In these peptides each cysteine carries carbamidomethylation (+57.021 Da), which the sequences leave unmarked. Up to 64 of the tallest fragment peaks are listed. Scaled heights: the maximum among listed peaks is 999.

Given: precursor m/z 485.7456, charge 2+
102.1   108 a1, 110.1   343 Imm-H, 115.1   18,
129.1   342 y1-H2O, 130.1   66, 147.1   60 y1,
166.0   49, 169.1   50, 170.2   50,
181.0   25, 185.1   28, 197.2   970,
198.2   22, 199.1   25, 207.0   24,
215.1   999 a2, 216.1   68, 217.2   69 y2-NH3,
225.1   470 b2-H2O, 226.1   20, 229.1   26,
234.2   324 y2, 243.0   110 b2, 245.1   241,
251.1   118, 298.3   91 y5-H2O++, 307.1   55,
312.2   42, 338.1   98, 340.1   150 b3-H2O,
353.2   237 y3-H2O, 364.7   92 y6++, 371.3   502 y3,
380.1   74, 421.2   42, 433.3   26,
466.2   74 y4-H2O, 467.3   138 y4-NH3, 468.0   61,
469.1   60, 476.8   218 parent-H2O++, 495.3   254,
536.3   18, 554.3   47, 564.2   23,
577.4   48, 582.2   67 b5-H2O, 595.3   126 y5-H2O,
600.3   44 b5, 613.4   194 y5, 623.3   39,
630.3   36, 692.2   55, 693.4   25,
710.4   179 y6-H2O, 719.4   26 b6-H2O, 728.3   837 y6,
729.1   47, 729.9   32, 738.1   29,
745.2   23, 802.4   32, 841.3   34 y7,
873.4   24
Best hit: EIDEIHSK
Estimated confidence: near certain, 99%
Next best: none close
Molecular formula: C41H67N11O16
Error: -0.1 ppm
Share of listed intensity explained: 66%
Bonds covered: 6 of 7

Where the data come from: Enzyme used for proteolysis: trypsin. Tandem mass spectra were obtained on Orbitrap Fusion Lumos. Fragments were measured at unit resolution, so match them within 0.5 m/z.